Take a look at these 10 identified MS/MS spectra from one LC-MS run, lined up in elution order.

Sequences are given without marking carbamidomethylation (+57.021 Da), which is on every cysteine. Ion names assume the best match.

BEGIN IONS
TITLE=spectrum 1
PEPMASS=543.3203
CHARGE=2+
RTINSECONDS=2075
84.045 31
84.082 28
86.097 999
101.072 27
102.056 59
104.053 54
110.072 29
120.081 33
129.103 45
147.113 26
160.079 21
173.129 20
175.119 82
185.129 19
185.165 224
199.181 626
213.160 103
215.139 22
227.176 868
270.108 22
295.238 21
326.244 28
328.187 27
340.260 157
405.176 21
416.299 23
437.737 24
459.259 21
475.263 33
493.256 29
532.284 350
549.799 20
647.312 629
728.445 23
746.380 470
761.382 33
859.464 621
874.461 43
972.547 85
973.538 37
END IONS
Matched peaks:
175.119	y1 +R
475.263	y5
532.284	y6 +G
647.312	y7 +D
746.380	y8 +V
859.464	y9 +L
972.547	y10 +L
227.176	b2 +IL
340.260	b3 +L
199.181	a2
185.165	int LV-CO
213.160	int LV
326.244	int LLV
328.187	int LVD
86.097	immonium L/I
973.538	y10+i
Best candidate: ILLVDGGGSVR (0.99)
Modifications: none
Calculated mass: 1084.6241 Da
Mass error: +1.8 ppm
Bonds covered: 7 of 10
Species: Photorhabdus laumondii
Order taken from the database: G7-V10

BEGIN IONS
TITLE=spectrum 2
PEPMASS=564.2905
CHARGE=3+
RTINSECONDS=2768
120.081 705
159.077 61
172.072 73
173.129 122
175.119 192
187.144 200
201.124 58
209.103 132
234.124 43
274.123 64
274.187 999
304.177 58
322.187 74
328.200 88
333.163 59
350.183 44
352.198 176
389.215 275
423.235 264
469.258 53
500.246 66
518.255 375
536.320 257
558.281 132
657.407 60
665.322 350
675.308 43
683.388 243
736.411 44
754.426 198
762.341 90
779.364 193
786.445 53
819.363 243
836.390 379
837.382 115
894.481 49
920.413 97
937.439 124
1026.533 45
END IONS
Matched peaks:
175.119	y1 +R
274.187	y2 +V
389.215	y3 +D
518.255	y4 +E
665.322	y5 +F
333.163	y5(2+)
779.364	y6 +N
836.390	y7 +G
937.439	y8 +T
352.198	b3 +TIH
423.235	b4 +A
536.320	b5 +L
683.388	b6 +F
754.426	b7 +A
1026.533	b10 +TGN
500.246	y4-H2O
762.341	y6-NH3
819.363	y7-NH3
920.413	y8-NH3
736.411	b7-H2O
894.481	b9-H2O
187.144	a2
558.281	prec-H2O(3+)
159.077	int TG
172.072	int GN
209.103	int HA
322.187	int IHA
469.258	int HALF
120.081	immonium F
837.382	y7+i
Best candidate: TIHALFATGNFEDVR (0.99)
Modifications: none
Calculated mass: 1689.8475 Da
Mass error: +1.3 ppm
Bonds covered: 12 of 14
Species: Photorhabdus laumondii
Order taken from the database: T1-H3

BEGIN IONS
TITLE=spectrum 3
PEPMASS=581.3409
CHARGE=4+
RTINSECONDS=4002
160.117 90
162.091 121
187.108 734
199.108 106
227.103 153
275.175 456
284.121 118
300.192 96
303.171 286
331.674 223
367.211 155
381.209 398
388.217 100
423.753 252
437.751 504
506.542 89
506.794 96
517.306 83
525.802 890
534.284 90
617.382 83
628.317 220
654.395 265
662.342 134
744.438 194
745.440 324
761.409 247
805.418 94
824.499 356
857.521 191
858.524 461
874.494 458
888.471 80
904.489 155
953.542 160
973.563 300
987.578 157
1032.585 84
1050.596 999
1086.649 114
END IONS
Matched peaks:
654.395	y6
824.499	y8 +GI
953.542	y9 +E
1050.596	y10 +P
525.802	y10(2+)
745.440	y14(2+)
506.542	y18(4+)
187.108	b2 +SV
300.192	b3 +L
1032.585	y10-H2O
199.108	int PE-CO
227.103	int PE
284.121	int PEG
534.284	int PWLH
662.342	int PWLHQ
761.409	int PWLHQV
506.794	y18(4+)+i
Best candidate: SVLPWLHQVLVPEGIGHTLVK (0.90)
Modifications: none
Calculated mass: 2321.3260 Da
Mass error: +3.7 ppm
Bonds covered: 7 of 20
Species: Photorhabdus laumondii
Order taken from the database: S1-V2, P4-H7, Q8-V11, G14-I15, G16-K21

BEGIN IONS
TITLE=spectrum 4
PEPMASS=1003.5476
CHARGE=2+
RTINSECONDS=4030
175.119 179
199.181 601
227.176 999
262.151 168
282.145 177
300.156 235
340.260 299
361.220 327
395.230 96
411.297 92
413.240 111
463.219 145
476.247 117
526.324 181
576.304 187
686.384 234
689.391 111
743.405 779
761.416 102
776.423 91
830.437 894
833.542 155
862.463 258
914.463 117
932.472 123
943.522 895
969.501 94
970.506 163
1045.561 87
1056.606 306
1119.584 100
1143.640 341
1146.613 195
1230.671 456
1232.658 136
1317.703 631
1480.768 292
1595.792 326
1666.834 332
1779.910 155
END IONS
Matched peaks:
175.119	y1 +R
262.151	y2 +S
361.220	y3 +V
476.247	y4 +D
686.384	y6 +PL
743.405	y7 +G
830.437	y8 +S
943.522	y9 +L
1056.606	y10 +I
1143.640	y11 +S
1230.671	y12 +S
1317.703	y13 +S
1480.768	y14 +Y
1595.792	y15 +D
1666.834	y16 +A
1779.910	y17 +I
227.176	b2 +II
340.260	b3 +I
411.297	b4 +A
526.324	b5 +D
689.391	b6 +Y
776.423	b7 +S
932.472	b9-H2O
1045.561	b10-H2O
199.181	a2
300.156	int IAD
413.240	int IIAD
463.219	int IADY
Best candidate: IIIADYSSSILSGPLDVSR (0.99)
Modifications: none
Calculated mass: 2005.0732 Da
Mass error: +3.7 ppm
Bonds covered: 16 of 18
Species: Photorhabdus laumondii
Order taken from the database: P14-L15

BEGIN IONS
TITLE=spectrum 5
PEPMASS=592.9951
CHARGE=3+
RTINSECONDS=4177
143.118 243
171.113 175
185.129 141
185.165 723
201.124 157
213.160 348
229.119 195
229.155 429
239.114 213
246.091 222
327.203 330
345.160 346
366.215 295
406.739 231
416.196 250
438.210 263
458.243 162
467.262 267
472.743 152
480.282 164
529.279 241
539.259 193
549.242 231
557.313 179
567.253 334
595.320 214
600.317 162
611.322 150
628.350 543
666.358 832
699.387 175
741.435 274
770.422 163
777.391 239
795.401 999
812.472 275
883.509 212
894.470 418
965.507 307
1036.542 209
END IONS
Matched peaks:
229.155	y2 +PL
366.215	y3 +H
467.262	y4 +T
595.320	y5 +Q
666.358	y6 +A
795.401	y7 +E
894.470	y8 +V
965.507	y9 +A
1036.542	y10 +A
213.160	b2 +IV
327.203	b3 +N
458.243	b4 +M
557.313	b5 +V
628.350	b6 +A
741.435	b7 +L
812.472	b8 +A
883.509	b9 +A
777.391	y7-H2O
611.322	b6-NH3
185.165	a2
143.118	int VA-CO
171.113	int VA
185.129	int AL
201.124	int VE-CO
229.119	int VE
239.114	int TH
246.091	int NM
345.160	int VNM
416.196	int NMVA
438.210	int AQTH
Best candidate: IVNMVALAAVEAQTHPL (0.99)
Modifications: none
Calculated mass: 1775.9604 Da
Mass error: +1.7 ppm
Bonds covered: 14 of 16
Species: Photorhabdus laumondii
Order taken from the database: I1-V2, P16-L17

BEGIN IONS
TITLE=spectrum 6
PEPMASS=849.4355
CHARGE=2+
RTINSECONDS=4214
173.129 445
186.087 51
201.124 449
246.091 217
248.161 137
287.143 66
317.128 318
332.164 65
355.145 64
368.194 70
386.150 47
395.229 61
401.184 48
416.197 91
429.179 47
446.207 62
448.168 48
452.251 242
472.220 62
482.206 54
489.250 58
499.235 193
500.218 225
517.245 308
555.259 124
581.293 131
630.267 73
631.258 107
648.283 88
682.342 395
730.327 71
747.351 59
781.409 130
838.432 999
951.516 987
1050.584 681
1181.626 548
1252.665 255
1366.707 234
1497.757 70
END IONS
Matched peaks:
248.161	y2 +TK
395.229	y3 +F
452.251	y4 +G
581.293	y5 +E
682.342	y6 +T
781.409	y7 +V
838.432	y8 +G
951.516	y9 +I
1050.584	y10 +V
1181.626	y11 +M
1252.665	y12 +A
1366.707	y13 +N
1497.757	y14 +M
201.124	b2 +SL
332.164	b3 +M
446.207	b4 +N
517.245	b5 +A
648.283	b6 +M
747.351	b7 +V
429.179	b4-NH3
499.235	b5-H2O
500.218	b5-NH3
631.258	b6-NH3
730.327	b7-NH3
173.129	a2
489.250	a5
186.087	int NA
246.091	int MN
317.128	int MNA
416.197	int NAMV
448.168	int MNAM
Best candidate: SLMNAMVIGVTEGFTK (0.99)
Modifications: none
Calculated mass: 1696.8528 Da
Mass error: +2.1 ppm
Bonds covered: 13 of 15
Species: Photorhabdus laumondii
Order taken from the database: S1-L2, T15-K16

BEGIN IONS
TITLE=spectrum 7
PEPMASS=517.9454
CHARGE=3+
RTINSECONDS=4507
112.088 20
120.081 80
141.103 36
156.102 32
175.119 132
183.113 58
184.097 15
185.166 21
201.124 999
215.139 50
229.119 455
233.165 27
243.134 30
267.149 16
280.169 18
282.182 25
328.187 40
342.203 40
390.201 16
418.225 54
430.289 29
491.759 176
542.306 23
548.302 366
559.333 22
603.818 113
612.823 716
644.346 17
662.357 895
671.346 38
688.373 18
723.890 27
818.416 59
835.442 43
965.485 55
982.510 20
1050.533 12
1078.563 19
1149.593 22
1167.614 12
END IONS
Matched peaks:
175.119	y1 +R
430.289	y3 +VR
559.333	y4 +E
280.169	y4(2+)
688.373	y5 +E
835.442	y6 +F
418.225	y6(2+)
982.510	y7 +F
491.759	y7(2+)
548.302	y8(2+) +L
612.823	y9(2+) +E
662.357	y10(2+) +V
229.119	b2 +DL
328.187	b3 +V
542.306	y4-NH3
671.346	y5-NH3
818.416	y6-NH3
965.485	y7-NH3
1078.563	y8-NH3
603.818	y9-H2O(2+)
201.124	a2
215.139	int EL-CO
243.134	int EL
342.203	int LVE
390.201	int ELF
112.088	immonium R-NH3
120.081	immonium F
Best candidate: DLVELFFEEVRR (0.99)
Modifications: none
Calculated mass: 1550.8093 Da
Mass error: +3.3 ppm
Bonds covered: 9 of 11
Species: Photorhabdus laumondii
Order taken from the database: D1-L2, V10-R11

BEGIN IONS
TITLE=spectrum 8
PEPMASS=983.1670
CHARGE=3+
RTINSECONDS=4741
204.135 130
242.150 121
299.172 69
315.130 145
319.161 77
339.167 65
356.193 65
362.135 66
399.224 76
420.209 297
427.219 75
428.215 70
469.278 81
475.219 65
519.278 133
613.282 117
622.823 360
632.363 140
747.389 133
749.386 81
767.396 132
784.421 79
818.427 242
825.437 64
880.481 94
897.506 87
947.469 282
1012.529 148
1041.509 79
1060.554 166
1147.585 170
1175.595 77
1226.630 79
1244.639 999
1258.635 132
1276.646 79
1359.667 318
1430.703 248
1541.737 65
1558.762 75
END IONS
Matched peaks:
204.135	y2 +GK
319.161	y3 +D
420.209	y4 +T
519.278	y5 +V
632.363	y6 +L
747.389	y7 +D
818.427	y8 +A
947.469	y9 +E
1060.554	y10 +L
1147.585	y11 +S
1244.639	y12 +P
622.823	y12(2+)
1359.667	y13 +D
1430.703	y14 +A
1558.762	y15 +Q
299.172	b3 +ANL
356.193	b4 +G
469.278	b5 +L
784.421	b8 +DSL
897.506	b9 +L
1012.529	b10 +D
1175.595	b11 +Y
1276.646	b12 +T
1226.630	y12-H2O
1541.737	y15-NH3
339.167	b4-NH3
767.396	b8-NH3
880.481	b9-NH3
1258.635	b12-H2O
242.150	int LQ
315.130	int QAD
399.224	int LGLD
427.219	int PSLE
428.215	int LQAD
613.282	int PSLEAD
Best candidate: ANLGLDSLLDYTLQADPSLEADLVTDGK (0.99)
Modifications: none
Calculated mass: 2946.4710 Da
Mass error: +2.8 ppm
Bonds covered: 22 of 27
Species: Photorhabdus laumondii
Order taken from the database: A1-L3, D6-L8, G27-K28

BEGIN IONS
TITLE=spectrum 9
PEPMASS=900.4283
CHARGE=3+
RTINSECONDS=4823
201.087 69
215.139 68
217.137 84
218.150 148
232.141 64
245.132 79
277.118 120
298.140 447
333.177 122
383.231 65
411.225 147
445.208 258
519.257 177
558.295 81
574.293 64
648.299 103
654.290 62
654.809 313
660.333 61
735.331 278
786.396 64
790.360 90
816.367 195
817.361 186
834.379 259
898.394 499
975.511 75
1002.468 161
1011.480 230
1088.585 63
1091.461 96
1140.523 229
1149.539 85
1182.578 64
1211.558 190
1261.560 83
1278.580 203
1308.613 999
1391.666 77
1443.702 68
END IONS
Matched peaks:
218.150	y2 +AK
333.177	y3 +D
519.257	y4 +W
648.299	y5 +E
735.331	y6 +S
898.394	y7 +Y
1011.480	y8 +I
1140.523	y9 +E
1211.558	y10 +A
1308.613	y11 +P
654.809	y11(2+)
201.087	b2 +EA
834.379	b7
1002.468	b9 +PA
1149.539	b10 +F
1278.580	b11 +E
1391.666	b12 +I
654.290	b6-NH3
816.367	b7-H2O
1261.560	b11-NH3
277.118	int FE
298.140	int PAE
411.225	int EIPA
445.208	int PAFE
558.295	int PAFEI
574.293	int PAEIY
817.361	b7-H2O+i
Best candidate: EALGWNYPAFEIPAEIYSEWDAK (0.99)
Modifications: none
Calculated mass: 2698.2591 Da
Mass error: +1.5 ppm
Bonds covered: 15 of 22
Species: Photorhabdus laumondii
Order taken from the database: E1-A2, L3-Y7, P8-A9, A22-K23

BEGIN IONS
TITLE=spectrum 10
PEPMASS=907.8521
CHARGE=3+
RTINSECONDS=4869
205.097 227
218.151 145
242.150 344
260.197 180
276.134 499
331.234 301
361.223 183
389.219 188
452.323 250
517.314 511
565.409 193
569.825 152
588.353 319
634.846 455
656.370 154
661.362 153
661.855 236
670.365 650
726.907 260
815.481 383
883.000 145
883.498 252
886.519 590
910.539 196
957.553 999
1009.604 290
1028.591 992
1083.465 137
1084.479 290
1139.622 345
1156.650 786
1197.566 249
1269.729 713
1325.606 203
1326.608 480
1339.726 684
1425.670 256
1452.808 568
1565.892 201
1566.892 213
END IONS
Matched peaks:
260.197	y2 +LK
331.234	y3 +A
517.314	y4 +W
588.353	y5 +A
815.481	y7 +NI
886.519	y8 +A
957.553	y9 +A
1028.591	y10 +A
1156.650	y11 +Q
1269.729	y12 +I
452.323	b4
565.409	b5 +I
910.539	b9
1009.604	b10 +V
634.846	b13(2+) +GSD
1339.726	b14 +A
670.365	b14(2+)
1452.808	b15 +I
726.907	b15(2+)
1565.892	b16 +I
883.000	b18(2+) +QA
1139.622	y11-NH3
218.151	b4-NH3(2+)
661.362	b14-H2O(2+)
661.855	b14-NH3(2+)
242.150	int IQ
883.498	b18(2+)+i
1566.892	b16+i
Best candidate: KPLIISGSNVGSDAIIQAAANIAWALK (0.99)
Modifications: none
Calculated mass: 2720.5225 Da
Mass error: +4.4 ppm
Bonds covered: 16 of 26
Species: Photorhabdus laumondii
Order taken from the database: K1-I4, S6-N9, G11-D13, N21-I22, L26-K27

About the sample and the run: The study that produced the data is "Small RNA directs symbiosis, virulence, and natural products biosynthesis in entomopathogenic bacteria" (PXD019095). Sampled organism(s): Photorhabdus laumondii. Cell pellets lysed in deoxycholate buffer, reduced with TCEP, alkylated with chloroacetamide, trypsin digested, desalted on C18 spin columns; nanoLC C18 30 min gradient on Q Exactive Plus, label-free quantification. Protein digestion was performed with trypsin.